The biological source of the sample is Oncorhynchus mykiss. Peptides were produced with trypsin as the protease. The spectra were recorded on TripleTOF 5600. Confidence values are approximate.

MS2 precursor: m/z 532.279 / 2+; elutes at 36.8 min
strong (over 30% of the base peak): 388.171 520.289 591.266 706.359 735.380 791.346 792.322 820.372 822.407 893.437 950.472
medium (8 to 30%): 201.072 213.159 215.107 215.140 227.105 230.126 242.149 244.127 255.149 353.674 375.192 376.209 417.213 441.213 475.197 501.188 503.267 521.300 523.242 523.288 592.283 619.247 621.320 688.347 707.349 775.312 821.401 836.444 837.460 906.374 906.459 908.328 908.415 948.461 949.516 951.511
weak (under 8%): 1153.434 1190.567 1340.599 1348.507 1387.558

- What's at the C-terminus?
  The residue is arginine (R).

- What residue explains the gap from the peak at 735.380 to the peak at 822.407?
  The distance between the peaks is 87.027, which fits the residue mass of serine (S), 87.032.

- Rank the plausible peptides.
  LGASNTPFTR (0.99)

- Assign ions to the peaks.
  {"520.29": "y4", "735.38": "y6", "822.41": "y7", "893.44": "y8", "950.47": "y9", "242.15": "b3", "503.27": "y4-NH3"}

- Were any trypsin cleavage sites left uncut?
  Count: 0.

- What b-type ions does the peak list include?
  b3.

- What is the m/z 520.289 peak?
  The peak at m/z 520.289 is the ion y4, which here means the last 4 residues (PFTR), charge 1+.

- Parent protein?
  Myeloid-specific peroxidase (GSONMT00082788001, A0A060W6T0), residues 164 to 173 (shared; other genes: 14).